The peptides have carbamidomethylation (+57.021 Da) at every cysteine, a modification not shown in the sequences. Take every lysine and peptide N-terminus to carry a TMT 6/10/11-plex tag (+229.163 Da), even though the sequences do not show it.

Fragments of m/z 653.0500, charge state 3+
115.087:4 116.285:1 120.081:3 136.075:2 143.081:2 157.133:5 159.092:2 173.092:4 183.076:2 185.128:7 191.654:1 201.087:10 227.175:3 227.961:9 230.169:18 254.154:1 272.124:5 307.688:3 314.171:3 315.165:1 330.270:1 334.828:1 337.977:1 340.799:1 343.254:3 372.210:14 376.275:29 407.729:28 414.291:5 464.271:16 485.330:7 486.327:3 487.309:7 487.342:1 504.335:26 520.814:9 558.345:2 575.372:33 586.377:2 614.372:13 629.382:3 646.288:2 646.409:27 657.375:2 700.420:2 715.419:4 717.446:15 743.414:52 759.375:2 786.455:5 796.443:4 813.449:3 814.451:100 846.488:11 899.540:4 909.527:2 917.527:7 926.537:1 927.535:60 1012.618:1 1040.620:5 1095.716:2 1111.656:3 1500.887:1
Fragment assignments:
376.275 → y1 +K
504.335 → y2 +Q
575.372 → y3 +A
646.409 → y4 +A
717.446 → y5 +A
846.488 → y6 +E
917.527 → y7 +A
343.254 → b1 +I
414.291 → b2 +A
485.330 → b3 +A
614.372 → b4 +E
743.414 → b5 +E
814.451 → b6 +A
927.535 → b7 +L
1040.620 → b8 +L
1111.656 → b9 +A
486.327 → y2-H2O
487.309 → y2-NH3
558.345 → y3-NH3
629.382 → y4-NH3
700.420 → y5-NH3
796.443 → b6-H2O
909.527 → b7-H2O
586.377 → a4
715.419 → a5
786.455 → a6
899.540 → a7
1012.618 → a8
115.087 → internal AA-CO
143.081 → internal AA
157.133 → internal AL-CO
173.092 → internal AE-CO
183.076 → internal AE-H2O
185.128 → internal AL
201.087 → internal AE
227.175 → internal LL
272.124 → internal AAE
314.171 → internal EAL
230.169 → whole tag
Top hit: IAAEEALLAEAAAQK - high
PTMs: only the fixed ones | Molecular formula: C81[13C]8H151N19[15N]2O27 | Mass error: -0.8 ppm | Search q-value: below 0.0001 | Protein: Uncharacterized protein CG45076 (CG45076, C0HK92) | Protein's organism: Drosophila melanogaster

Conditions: Species of origin: Drosophila melanogaster. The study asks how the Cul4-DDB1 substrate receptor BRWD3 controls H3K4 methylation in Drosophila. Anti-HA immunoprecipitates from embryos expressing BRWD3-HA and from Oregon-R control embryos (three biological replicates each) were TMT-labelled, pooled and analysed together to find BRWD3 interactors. Proteins were cut into peptides with trypsin. Instrument: Orbitrap Fusion, HCD.